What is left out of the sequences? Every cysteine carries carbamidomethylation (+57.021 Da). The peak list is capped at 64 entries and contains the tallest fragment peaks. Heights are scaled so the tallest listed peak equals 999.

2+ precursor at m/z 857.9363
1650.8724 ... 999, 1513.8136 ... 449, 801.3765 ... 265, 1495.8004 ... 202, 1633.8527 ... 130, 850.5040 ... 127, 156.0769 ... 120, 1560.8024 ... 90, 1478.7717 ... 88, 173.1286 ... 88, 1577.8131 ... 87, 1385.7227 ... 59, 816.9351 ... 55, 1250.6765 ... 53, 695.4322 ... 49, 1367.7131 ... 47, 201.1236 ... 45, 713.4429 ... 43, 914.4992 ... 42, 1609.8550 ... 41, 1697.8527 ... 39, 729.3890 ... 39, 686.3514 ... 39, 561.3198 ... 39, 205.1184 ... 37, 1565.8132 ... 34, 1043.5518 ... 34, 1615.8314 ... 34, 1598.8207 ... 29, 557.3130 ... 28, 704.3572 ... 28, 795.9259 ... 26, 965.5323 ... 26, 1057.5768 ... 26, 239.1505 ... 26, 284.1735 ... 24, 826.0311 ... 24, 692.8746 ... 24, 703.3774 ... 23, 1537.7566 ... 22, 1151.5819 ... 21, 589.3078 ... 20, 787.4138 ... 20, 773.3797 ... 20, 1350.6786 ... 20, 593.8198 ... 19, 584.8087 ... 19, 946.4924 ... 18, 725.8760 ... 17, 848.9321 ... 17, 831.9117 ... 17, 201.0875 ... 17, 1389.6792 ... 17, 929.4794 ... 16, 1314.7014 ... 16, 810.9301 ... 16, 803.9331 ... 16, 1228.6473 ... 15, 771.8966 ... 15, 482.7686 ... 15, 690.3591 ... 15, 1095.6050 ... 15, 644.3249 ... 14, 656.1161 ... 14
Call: SIAEERDKRM[Oxidation]AQKH (prob. 0.90)
Elemental formula: C69H119N25O24S; Matched intensity: 28%; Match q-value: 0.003; Protein: Small ribosomal subunit protein eS4 (rps-4, Q9N3X2); Residues: 246-259; Protein's organism: Caenorhabditis elegans; Order not fixed by the main ion series: S1-I2, A3-R6, R9-Q12
Ion assignments: 156.0769: y1, 173.1286: a2, 201.1236: b2, 284.1735: y2, 584.8087: y9-NH3++, 686.3514: b6, 771.8966: b13-NH3++, 773.3797: a7, 801.3765: b7, 848.9321: precursor-H2O++, 850.5040: y7-CH4SO, 914.4992: y7, 929.4794: b8, 965.5323: y8-CH4SO, 1250.6765: y10-CH4SO, 1367.7131: b12-CH4SO, 1495.8004: b13-CH4SO

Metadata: Derived from Caenorhabditis elegans. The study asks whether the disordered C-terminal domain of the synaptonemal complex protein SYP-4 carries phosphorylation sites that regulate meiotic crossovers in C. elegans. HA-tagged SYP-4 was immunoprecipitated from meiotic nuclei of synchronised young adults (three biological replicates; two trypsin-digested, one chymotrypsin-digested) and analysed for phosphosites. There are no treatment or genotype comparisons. Proteolytic enzyme: chymotrypsin.